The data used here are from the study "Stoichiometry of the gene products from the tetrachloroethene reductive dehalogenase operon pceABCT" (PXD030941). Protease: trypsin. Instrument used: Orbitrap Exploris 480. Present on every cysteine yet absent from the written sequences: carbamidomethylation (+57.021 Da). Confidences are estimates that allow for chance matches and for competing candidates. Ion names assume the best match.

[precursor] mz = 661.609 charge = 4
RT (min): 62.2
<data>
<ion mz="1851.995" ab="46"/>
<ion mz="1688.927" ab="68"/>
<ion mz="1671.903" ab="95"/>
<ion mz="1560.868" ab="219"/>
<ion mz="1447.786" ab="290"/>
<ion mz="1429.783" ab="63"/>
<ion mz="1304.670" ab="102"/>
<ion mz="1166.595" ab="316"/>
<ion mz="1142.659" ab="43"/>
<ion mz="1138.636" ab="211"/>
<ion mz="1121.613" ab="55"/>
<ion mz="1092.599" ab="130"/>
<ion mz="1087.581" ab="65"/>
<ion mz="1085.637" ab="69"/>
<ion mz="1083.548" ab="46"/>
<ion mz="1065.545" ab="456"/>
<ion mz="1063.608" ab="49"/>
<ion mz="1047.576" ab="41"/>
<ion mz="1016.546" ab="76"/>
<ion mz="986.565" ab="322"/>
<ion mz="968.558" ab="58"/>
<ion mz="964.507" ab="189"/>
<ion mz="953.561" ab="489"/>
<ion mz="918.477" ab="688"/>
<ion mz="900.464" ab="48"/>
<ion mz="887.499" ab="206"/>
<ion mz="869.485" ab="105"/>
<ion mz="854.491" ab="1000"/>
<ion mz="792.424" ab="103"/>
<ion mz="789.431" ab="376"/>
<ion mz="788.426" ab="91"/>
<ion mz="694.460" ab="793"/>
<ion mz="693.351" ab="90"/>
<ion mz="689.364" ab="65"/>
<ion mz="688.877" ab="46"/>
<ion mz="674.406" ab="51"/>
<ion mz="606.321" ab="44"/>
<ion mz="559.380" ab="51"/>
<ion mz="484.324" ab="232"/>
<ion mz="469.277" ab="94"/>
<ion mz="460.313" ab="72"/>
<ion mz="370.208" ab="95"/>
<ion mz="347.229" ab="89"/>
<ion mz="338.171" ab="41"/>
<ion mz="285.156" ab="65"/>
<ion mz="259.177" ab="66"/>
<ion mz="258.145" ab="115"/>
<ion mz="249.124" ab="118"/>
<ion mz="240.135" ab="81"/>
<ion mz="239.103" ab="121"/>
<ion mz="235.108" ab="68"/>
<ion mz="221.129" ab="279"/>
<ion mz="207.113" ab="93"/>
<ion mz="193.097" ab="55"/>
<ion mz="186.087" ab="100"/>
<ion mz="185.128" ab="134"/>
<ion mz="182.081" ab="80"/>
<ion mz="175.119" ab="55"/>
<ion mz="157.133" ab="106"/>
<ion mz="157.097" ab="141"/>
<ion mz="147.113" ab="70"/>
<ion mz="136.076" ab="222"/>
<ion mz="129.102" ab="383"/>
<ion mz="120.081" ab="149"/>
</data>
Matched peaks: 175.119 -> y1, 606.321 -> y6, 693.351 -> y7, 964.507 -> y10, 1092.599 -> y11, 688.877 -> y14²⁺, 1447.786 -> y15, 1560.868 -> y16, 1688.927 -> y17, 1851.995 -> y18, 792.424 -> b8, 1083.548 -> b10, 338.171 -> y7-H2O²⁺, 788.426 -> y8-H2O, 1429.783 -> y15-H2O, 1671.903 -> y17-NH3, 1065.545 -> b10-H2O, 259.177 -> a3, 240.135 -> int(LSG-H2O), 258.145 -> int(LSG), 285.156 -> int(NGL), 136.076 -> imm(Y)
Candidates, best first: {"ASKYGLTAYQIANGLKGTLSGTTATR": "90%"}
Formula: C115H191N33O38
Cleavages seen: 10 of 25
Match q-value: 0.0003